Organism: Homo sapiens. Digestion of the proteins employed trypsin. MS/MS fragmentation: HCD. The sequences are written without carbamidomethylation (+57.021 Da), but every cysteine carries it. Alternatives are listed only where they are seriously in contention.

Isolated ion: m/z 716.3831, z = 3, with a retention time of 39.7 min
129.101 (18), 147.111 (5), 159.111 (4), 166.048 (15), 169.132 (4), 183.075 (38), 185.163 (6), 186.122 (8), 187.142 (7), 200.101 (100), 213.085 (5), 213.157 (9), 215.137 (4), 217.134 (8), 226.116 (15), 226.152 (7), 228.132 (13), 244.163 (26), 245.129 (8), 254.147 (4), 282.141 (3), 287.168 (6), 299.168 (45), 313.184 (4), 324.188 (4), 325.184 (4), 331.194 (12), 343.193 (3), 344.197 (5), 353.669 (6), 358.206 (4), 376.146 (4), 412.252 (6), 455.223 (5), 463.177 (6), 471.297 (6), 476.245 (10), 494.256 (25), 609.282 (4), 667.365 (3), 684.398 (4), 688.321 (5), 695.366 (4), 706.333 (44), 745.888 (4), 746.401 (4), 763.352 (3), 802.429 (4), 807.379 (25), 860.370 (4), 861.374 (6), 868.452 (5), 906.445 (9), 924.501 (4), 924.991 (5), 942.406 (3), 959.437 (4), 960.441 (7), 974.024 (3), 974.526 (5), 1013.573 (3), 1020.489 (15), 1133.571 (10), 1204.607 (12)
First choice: AQVLMLTGKALNVTPDYSPK picked at isotope +1
Match confidence: 0.90
Elemental formula: C96H160N24O29S | Explained intensity: 82% | Backbone bonds with an ion: 17 of 19 | From protein: Tetratricopeptide repeat protein 5 (TTC5, Q8N0Z6) | Species: Homo sapiens | Residues whose order the peaks leave open: A1-Q2, G8-K9
Peak assignments:
m/z 200.101: b2+
m/z 299.168: b3+
m/z 706.333: y6+
m/z 183.075: b2-NH3+
m/z 244.163: y2+
m/z 807.379: y7+
m/z 494.256: y4+
m/z 129.101: y1-H2O+
m/z 1020.489: y9+
m/z 228.132: int. QV
m/z 1204.607: y11+
m/z 331.194: y3+
m/z 476.245: y4-H2O+
m/z 1133.571: y10+
m/z 213.157: int. VL
m/z 906.445: y8+
m/z 186.122: int. GK
m/z 245.129: int. LM
m/z 217.134: int. LM-CO
m/z 226.152: y2-H2O+
m/z 187.142: int. LT-CO
m/z 353.669: y6++
m/z 287.168: int. TGK
m/z 185.163: int. VL-CO
m/z 412.252: b4+
m/z 463.177: int. PDYS
m/z 344.197: int. VLM
m/z 974.526: y18++ 13C
m/z 213.085: int. PD
m/z 147.111: y1+
m/z 688.321: y6-H2O+
m/z 745.888: y14++
m/z 358.206: int. TGKA
m/z 215.137: int. LT
m/z 695.366: y13++
m/z 802.429: y15++
m/z 609.282: y5+
m/z 313.184: y3-H2O+
m/z 376.146: int. PDY
m/z 282.141: b3-NH3+
m/z 1013.573: b10+
m/z 974.024: y18++